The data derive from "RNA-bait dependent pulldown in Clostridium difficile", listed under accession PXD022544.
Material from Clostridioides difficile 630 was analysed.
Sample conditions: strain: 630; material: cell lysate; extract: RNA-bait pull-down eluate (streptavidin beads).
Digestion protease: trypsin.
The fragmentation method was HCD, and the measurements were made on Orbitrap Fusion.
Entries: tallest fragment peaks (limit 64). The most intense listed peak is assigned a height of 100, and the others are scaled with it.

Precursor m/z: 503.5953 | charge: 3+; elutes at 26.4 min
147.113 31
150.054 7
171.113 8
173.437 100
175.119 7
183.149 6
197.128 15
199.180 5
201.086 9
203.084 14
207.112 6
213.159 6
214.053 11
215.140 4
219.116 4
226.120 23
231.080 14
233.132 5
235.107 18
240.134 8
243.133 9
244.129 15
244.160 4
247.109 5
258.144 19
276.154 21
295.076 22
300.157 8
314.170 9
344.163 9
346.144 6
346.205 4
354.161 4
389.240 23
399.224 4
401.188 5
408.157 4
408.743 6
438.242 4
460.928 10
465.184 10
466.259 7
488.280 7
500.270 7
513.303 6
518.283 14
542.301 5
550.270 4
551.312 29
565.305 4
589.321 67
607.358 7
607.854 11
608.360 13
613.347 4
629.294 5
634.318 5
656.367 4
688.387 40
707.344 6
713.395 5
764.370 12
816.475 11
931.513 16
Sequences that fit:
1. M[+15.9949]M[+15.9949]LGIDKVAELEK (0.50)
2. M[+15.9949]M[+15.9949]IGIDKVAELEK (0.50)
Neutral mass: 1507.764 Da
Fragment annotation, assuming the first:
147.113 y1
276.154 y2
389.240 y3
518.283 y4
589.321 y5
688.387 y6
816.475 y7
408.743 y7++
931.513 y8
466.259 y8++
551.312 y10++
607.854 y11++
295.076 b2
408.157 b3
465.184 b4
258.144 y2-H2O
500.270 y4-H2O
542.301 y10-H2O++
231.080 b2-CH4SO
344.163 b3-CH4SO
401.188 b4-CH4SO
629.294 b6-CH4SO
171.113 internal-LG
201.086 internal-AE
215.140 internal-EL-CO
243.133 internal-EL
244.129 internal-DK
300.157 internal-VAE
314.170 internal-AEL
399.224 internal-LGID
608.360 y11++ isotope